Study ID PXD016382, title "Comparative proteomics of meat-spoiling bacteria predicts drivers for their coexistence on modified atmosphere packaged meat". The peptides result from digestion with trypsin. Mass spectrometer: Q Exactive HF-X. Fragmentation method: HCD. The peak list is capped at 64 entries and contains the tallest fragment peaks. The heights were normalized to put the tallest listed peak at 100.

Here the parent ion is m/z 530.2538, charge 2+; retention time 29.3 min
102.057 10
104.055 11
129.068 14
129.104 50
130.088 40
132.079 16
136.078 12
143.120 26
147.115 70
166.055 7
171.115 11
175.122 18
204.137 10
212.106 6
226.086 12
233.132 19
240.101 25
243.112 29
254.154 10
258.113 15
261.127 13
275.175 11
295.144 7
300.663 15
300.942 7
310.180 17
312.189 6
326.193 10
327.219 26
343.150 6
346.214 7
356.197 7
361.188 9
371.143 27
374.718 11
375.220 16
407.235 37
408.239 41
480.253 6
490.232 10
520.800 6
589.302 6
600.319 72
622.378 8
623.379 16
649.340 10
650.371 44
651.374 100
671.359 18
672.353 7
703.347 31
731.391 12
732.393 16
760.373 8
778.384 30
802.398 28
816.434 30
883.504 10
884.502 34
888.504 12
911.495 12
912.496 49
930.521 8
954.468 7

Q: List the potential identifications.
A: EQMAPNVDR
Certainty: 98%
Also possible: none

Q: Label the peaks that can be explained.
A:
102.057 → a1
104.055 → M immonium
175.122 → y1
240.101 → b2-H2O
258.113 → b2
300.663 → y5++
371.143 → b3-H2O
600.319 → y5
671.359 → y6
802.398 → y7

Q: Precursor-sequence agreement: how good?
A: The computed m/z is 530.2480; the error is therefore +10.9 ppm.

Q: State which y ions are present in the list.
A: y1, y5, y6 and y7.

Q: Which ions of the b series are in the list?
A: b2.

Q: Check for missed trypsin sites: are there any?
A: It has none.